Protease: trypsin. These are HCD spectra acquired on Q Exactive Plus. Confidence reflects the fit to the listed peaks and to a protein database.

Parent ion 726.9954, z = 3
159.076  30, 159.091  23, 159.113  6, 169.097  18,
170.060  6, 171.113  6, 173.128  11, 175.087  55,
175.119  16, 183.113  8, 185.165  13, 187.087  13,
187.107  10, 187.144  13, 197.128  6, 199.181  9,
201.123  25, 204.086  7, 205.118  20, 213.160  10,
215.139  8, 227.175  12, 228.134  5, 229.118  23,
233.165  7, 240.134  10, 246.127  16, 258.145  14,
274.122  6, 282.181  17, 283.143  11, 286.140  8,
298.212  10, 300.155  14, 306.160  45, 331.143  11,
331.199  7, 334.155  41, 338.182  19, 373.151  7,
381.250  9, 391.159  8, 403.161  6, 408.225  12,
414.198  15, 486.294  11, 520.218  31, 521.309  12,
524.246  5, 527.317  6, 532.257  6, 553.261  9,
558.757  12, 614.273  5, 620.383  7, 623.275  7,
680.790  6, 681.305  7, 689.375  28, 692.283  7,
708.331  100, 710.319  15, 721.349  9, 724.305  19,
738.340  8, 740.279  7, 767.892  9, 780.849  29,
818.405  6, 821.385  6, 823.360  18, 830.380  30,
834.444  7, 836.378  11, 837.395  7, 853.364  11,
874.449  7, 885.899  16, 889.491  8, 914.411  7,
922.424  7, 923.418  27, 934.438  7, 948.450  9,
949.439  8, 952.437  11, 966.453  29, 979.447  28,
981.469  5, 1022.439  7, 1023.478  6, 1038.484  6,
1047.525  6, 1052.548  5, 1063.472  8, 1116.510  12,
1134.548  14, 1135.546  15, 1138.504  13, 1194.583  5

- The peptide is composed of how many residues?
  18 residues long.

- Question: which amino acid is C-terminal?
  Arginine (R)

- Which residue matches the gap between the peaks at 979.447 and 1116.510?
  Taking the difference yields 137.063, in agreement with histidine (H), residue mass 137.059.

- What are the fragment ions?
  159.09 (W immonium) | 175.12 (y_1) | 306.16 (a_2) | 334.16 (b_2) | 338.18 (y_2) | 520.22 (b_3) | 524.25 (y_4) | 558.76 (y_10²⁺) | 614.27 (y_11-H2O²⁺) | 623.28 (y_11²⁺) | 680.79 (y_12²⁺) | 708.33 (y_6) | 724.31 (y_13²⁺) | 780.85 (y_14²⁺) | 821.39 (y_15-H2O²⁺) | 823.36 (y_7) | 830.38 (y_15²⁺) | 914.41 (y_16-H2O²⁺) | 922.42 (y_8) | 923.42 (y_16²⁺) | 934.44 (b_7) | 979.45 (y_9) | 1063.47 (b_8) | 1116.51 (y_10)

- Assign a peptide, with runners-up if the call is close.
  FWE(cam)VISDEHGVDPSGEYR - strong